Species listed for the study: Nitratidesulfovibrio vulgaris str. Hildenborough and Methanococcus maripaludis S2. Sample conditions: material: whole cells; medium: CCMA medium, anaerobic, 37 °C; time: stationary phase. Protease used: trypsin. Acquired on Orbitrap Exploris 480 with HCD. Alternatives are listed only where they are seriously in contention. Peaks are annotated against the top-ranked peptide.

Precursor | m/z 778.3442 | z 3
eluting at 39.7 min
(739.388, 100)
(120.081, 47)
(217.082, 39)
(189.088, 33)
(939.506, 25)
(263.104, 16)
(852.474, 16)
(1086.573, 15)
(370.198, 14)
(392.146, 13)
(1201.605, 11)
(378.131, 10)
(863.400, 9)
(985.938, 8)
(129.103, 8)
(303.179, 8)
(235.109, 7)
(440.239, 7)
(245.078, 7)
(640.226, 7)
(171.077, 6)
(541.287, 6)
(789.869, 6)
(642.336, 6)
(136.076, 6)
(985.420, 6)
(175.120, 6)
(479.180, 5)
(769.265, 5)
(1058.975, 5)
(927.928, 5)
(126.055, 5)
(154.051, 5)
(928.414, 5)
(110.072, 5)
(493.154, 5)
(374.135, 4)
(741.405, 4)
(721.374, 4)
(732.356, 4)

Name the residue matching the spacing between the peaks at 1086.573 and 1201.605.
They sit 115.032 apart, and that matches aspartate (D) (residue mass 115.027).

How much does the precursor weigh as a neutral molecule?
The expression (m/z − 1.00728) × 3 evaluates to 2332.011 Da.

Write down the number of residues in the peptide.
A total of 20 residues.

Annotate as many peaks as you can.
175.120 -> y1 +R, 303.179 -> y3 +GA, 440.239 -> y4 +H, 541.287 -> y5 +T, 642.336 -> y6 +T, 739.388 -> y7 +P, 370.198 -> y7^2+, 852.474 -> y8 +L, 939.506 -> y9 +S, 1086.573 -> y10 +F, 1201.605 -> y11 +D, 732.356 -> y13^2+ +DF, 789.869 -> y14^2+ +D, 863.400 -> y15^2+ +F, 927.928 -> y16^2+ +E, 1058.975 -> y18^2+ +FD, 217.082 -> b2 +SE, 479.180 -> b4 +FD, 721.374 -> y7-H2O, 189.088 -> a2, 235.109 -> int. FS, 245.078 -> int. DE, 263.104 -> int. FD, 374.135 -> int. EFD-H2O, 378.131 -> int. FDD, 392.146 -> int. EFD, 110.072 -> H immonium, 120.081 -> F immonium

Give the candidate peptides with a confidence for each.
SEFDEFDDFDFSLPTTHGAR
Match confidence: 99%

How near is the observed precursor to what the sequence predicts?
Calc. m/z 778.3379, error +8.0 ppm.

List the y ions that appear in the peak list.
y1, y3, y4, y5, y6, y7, y8, y9, y10, y11, y13, y14, y15, y16 and y18.

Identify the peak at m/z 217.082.
m/z 217.082: b2, the first 2 residues (SE), charge 1+.